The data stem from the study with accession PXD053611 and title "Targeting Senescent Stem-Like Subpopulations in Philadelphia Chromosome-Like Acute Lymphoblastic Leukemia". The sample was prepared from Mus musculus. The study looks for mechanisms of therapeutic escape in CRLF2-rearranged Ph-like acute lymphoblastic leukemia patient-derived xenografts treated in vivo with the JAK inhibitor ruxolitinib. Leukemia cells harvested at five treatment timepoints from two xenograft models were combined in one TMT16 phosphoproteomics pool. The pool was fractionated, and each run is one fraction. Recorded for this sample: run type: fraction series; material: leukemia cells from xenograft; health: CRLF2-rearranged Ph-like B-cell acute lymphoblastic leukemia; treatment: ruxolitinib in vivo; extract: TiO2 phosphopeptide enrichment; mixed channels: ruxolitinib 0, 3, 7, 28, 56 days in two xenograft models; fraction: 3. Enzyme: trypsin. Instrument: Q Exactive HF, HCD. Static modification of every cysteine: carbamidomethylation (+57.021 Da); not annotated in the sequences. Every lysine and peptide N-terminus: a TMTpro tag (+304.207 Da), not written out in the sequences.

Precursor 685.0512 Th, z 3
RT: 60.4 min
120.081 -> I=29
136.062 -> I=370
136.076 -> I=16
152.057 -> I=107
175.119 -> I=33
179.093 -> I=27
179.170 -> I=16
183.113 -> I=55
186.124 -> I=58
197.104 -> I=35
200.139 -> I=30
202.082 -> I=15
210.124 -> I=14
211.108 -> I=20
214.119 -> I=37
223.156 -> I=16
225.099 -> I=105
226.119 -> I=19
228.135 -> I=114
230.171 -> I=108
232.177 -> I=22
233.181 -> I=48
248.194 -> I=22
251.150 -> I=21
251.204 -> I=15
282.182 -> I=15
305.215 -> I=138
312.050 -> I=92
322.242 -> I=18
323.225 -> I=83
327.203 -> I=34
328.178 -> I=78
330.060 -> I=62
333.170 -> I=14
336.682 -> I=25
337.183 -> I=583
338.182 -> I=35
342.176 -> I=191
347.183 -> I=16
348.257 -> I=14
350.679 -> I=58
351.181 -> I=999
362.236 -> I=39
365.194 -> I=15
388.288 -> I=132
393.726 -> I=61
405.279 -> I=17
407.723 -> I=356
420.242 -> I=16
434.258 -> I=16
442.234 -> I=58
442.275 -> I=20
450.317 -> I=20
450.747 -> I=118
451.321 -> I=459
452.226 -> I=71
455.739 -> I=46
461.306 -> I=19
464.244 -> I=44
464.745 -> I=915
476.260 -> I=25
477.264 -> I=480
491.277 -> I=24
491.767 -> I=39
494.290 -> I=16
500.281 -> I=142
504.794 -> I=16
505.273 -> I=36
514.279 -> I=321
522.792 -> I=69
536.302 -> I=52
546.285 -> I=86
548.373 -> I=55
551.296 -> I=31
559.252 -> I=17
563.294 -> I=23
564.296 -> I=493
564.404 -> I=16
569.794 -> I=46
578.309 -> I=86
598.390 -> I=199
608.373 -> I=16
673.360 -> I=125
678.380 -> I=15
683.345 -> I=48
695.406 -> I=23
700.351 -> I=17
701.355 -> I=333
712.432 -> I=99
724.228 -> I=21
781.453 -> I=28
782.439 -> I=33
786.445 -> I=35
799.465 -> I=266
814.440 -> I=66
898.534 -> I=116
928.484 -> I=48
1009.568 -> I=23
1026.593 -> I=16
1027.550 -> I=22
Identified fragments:
  451.321 y1
  598.390 y2
  712.432 y3
  799.465 y4
  898.534 y5
  1026.593 y6
  362.236 b1
  477.264 b2
  564.296 b3
  701.355 b4
  351.181 b4^2+
  814.440 b5
  407.723 b5^2+
  928.484 b6
  464.745 b6^2+
  1027.550 b7
  514.279 b7^2+
  578.309 b8^2+
  695.406 y3-NH3
  781.453 y4-H2O
  782.439 y4-NH3
  1009.568 y6-NH3
  504.794 y6-H2O^2+
  546.285 b3-H2O
  683.345 b4-H2O
  342.176 b4-H2O^2+
  455.739 b6-H2O^2+
  505.273 b7-H2O^2+
  569.794 b8-NH3^2+
  536.302 a3
  673.360 a4
  786.445 a5
  186.124 int(NV-CO)
  197.104 int(SH-CO)
  200.139 int(LN-CO)
  202.082 int(SN)
  214.119 int(NV)
  223.156 int(HL-CO)
  225.099 int(SH)
  228.135 int(LN)
  251.150 int(HL)
  327.203 int(LNV)
  338.182 int(SHL)
  365.194 int(HLN)
  452.226 int(SHLN)
  120.081 F immonium
  305.215 intact tag
Call: GDSHLNVQVSNFK, probability 99%
Precursor mass error: +3.3 ppm; Matched intensity: 70%; Bond coverage: 12 of 12; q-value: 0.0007; From protein: Protein LYRIC (Mtdh, Q80WJ7); Species: Mus musculus; Residues whose order the peaks leave open: none